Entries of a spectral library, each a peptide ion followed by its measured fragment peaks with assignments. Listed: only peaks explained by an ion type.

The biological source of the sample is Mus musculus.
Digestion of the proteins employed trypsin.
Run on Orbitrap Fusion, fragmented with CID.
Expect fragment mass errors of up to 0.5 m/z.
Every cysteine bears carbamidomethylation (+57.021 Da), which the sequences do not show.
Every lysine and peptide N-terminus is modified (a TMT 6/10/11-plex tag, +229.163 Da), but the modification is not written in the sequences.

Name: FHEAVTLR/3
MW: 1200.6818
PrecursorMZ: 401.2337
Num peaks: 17
175.1 14 y1
257.7 20 b2²⁺
288.3 25 y2
322.2 63 b3²⁺
357.8 90 b4²⁺
377.3 11 b1
389.4 94 y3
395.3 16 precursor-H2O³⁺
486.4 8 a2
488.4 100 y4
489.4 6 y4+i
514.4 81 b2 or b7²⁺
559.4 97 y5
560.5 7 y5+i
643.5 6 b3
688.5 17 y6
714.5 6 b4
Confidence in the match: 99%

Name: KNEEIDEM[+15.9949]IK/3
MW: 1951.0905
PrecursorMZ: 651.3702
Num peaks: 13
376.4 68 y1
480.4 37 b4²⁺
489.4 41 y2
536.8 31 b5²⁺
594.5 100 b6²⁺
619.5 14 y3-NH3
636.4 20 y3
658.9 16 b7²⁺
701.5 39 b2
732.5 18 b8²⁺
765.5 56 y4
880.5 22 y5
993.6 9 y6
Confidence in the match: 99%